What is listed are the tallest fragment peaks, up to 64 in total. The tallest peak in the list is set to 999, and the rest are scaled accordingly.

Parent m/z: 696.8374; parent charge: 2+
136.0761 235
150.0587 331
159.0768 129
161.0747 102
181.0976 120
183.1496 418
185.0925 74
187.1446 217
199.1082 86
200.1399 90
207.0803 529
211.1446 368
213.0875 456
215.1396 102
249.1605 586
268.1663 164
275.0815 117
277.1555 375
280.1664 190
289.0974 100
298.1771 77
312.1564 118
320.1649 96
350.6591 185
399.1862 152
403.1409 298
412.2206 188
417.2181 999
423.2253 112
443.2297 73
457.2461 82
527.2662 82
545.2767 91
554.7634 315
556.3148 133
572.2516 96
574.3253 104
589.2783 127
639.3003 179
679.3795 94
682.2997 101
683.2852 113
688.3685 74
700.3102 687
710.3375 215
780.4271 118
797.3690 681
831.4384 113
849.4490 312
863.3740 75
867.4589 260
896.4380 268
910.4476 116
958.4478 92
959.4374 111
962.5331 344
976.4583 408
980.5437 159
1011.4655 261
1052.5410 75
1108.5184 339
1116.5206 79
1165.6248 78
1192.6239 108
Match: IYPTVNC[+57.0215]QPLGM
Probability: 0.99
Mass error: +1.8 ppm
Species: Homo sapiens
Neutral mass: 1391.660 Da
Termini: one end was not made by the enzyme
Labelled peaks: 150.06 [y1], 207.08 [y2], 320.16 [y3], 417.22 [y4], 545.28 [y5], 1116.52 [y10], 277.16 [b2], 574.33 [b5], 688.37 [b6], 976.46 [b8], 457.25 [b4-18], 556.31 [b5-18], 958.45 [b8-18], 959.44 [b8-17], 249.16 [a2], 268.17 [internal PLG], 280.17 [internal PTV-18], 298.18 [internal PTV], 403.14 [internal NC[+57.0215]Q], 412.22 [internal PTVN], 572.25 [internal PTVNC[+57.0215]], 700.31 [internal PTVNC[+57.0215]Q], 136.08 [imm Y]

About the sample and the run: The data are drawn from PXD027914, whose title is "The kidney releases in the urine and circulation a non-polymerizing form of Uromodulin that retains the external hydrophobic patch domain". Biological source: Homo sapiens. Experimental condition: method: Orbitrap Fusion Lumos, trypsin digest, EThcD. Protease used: trypsin. Fragmented using HCD.